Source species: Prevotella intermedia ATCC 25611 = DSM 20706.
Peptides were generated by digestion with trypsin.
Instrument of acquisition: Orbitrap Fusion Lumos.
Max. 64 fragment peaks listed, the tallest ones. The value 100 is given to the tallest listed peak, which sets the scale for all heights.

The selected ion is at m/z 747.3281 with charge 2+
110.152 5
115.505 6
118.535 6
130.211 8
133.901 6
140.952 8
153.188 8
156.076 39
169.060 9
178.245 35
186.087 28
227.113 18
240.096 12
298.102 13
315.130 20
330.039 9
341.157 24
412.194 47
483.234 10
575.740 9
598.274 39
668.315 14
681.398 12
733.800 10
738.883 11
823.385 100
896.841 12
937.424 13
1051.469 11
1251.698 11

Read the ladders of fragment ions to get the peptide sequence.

The precursor has m/z 747.3281 and charge 2+, which gives a neutral mass of 1492.642 Da.

y ions in order from the C-terminus, measured from water plus a proton (19.018):
y1 156.076: +137.058 = H
y2 227.113: +71.037 = A
y3 341.157: +114.044 = N
y4 412.194: +71.037 = A
y5 598.274: +186.080 = W
y7 823.385: +225.111 = maybe P + Q; order not shown
y8 937.424: +114.039 = N
y9 1051.469: +114.045 = N
Mass difference, last y ion to MH+: 442.18 = residues not identified by this step

b series, N-terminal end first, starting from the mass of a proton (1.007):
b2 186.087: +185.080 = maybe A + N, or G + Q; order not shown
b3 315.130: +129.043 = E

Joining the ladders at b 315.130 and y 1051.469: 128.06 = Q

Putting the steps together: (185.080 Da)EQNN(225.111 Da)WANAH. This is not a full sequence.

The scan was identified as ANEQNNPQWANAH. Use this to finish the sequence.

185.080 Da is AN, whose residues add up to 185.080.
225.111 Da is PQ, whose residues add up to 225.111.
The whole peptide comes to 1492.644 Da, against 1492.642 measured.

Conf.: confident, 99%
Assignments: 156.076 -> y1 | 227.113 -> y2 | 341.157 -> y3 | 412.194 -> y4 | 598.274 -> y5 | 823.385 -> y7 | 937.424 -> y8 | 1051.469 -> y9 | 186.087 -> b2 | 315.130 -> b3 | 169.060 -> b2-NH3 | 298.102 -> b3-NH3 | 483.234 -> int PQWA | 668.315 -> int PQWANA